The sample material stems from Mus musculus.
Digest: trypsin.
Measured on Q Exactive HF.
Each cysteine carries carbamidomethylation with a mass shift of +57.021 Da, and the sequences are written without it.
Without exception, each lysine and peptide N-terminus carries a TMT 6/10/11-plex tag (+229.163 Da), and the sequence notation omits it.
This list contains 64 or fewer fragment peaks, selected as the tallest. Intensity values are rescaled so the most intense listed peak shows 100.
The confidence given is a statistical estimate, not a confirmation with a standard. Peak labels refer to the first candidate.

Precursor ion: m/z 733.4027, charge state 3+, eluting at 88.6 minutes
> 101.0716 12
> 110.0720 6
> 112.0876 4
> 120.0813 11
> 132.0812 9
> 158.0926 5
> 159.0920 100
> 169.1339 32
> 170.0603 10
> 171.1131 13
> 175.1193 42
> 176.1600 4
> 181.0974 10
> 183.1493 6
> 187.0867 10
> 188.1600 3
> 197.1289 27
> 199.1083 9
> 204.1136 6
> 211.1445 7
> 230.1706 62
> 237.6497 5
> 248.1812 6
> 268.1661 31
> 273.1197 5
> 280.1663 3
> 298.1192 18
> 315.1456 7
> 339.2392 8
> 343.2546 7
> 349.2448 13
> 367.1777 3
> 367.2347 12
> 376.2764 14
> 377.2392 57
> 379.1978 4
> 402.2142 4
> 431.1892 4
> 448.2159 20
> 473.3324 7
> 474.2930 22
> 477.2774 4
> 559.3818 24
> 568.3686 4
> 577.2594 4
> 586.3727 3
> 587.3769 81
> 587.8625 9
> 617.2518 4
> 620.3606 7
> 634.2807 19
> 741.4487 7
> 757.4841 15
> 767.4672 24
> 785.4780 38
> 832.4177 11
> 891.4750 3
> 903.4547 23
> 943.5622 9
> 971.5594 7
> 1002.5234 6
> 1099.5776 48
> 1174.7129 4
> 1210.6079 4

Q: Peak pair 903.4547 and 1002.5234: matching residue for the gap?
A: With a residue mass of 99.0684, valine (V) matches the gap of 99.0687.

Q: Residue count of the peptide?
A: Residues: 18.

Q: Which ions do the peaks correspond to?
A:
Q immonium 101.0716
R-NH3 immonium 112.0876
F immonium 120.0813
y1-NH3 158.0926
W immonium 159.0920
PV-CO internal 169.1339
VA internal 171.1131
y1 175.1193
PT-H2O internal 181.0974
PL-CO internal 183.1493
PV internal 197.1289
PT internal 199.1083
PL internal 211.1445
cleaved tag 230.1706
PVA internal 268.1661
y2-NH3 273.1197
WQ internal 315.1456
a1 349.2448
y7++ 367.1777
PVAV internal 367.2347
b1 377.2392
y4-NH3 431.1892
y4 448.2159
b2 474.2930
a3 559.3818
y5 577.2594
b3 587.3769
y6-NH3 617.2518
y6 634.2807
a5 757.4841
b5-H2O 767.4672
b5 785.4780
y8 832.4177
y9 903.4547
a6 943.5622
b6 971.5594
y10 1002.5234
y11 1099.5776
y12-NH3 1210.6079

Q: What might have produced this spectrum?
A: FPLPTWQPVAVVGEGTDR (very high)

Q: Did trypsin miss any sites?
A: Zero missed sites.